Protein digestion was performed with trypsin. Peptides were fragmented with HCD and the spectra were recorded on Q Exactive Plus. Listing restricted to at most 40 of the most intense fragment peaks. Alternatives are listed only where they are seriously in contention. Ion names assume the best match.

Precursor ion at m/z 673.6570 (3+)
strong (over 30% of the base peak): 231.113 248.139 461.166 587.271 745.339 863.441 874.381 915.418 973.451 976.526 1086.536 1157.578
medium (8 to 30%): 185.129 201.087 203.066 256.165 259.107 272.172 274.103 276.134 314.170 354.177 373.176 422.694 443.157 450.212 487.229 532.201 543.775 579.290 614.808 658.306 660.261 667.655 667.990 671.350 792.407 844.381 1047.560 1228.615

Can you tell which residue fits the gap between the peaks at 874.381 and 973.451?
It works out to 99.070, which fits valine (V) (residue mass 99.068).

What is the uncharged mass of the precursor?
First m/z − 1.00728, then × 3: 2017.949 Da.

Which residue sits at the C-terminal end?
Arginine, i.e. R.

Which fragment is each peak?
y(4) (450.212) | y(5) (587.271) | y(6) (658.306) | y(7) (745.339) | y(7)++ (373.176) | y(8) (874.381) | y(9) (973.451) | y(9)++ (487.229) | y(10) (1086.536) | y(10)++ (543.775) | y(11) (1157.578) | y(11)++ (579.290) | y(12) (1228.615) | y(12)++ (614.808) | y(13)++ (671.350) | b(2) (276.134) | b(2)-NH3 (259.107) | b(4)-NH3 (461.166) | b(5)-NH3 (532.201) | b(6)-H2O (660.261) | b(8)-H2O (844.381) | b(9)-H2O (915.418) | a(2) (248.139) | prec-H2O+++ (667.655) | internal-LA (185.129) | internal-AE (201.087) | internal-SD (203.066) | internal-LAA (256.165) | internal-SDA (274.103) | internal-AEL (314.170) | prec-H2O+++ iso1 (667.990)

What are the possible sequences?
QFSDAELAAIVESAHSMGR
ID confidence: 0.99
Other possibilities: none close
Likely interfering peptide: AGATAIAMEFIPR (2+), giving y(2) (272.172) | y(6) (792.407) | y(7) (863.441) | y(8) (976.526) | y(9) (1047.560)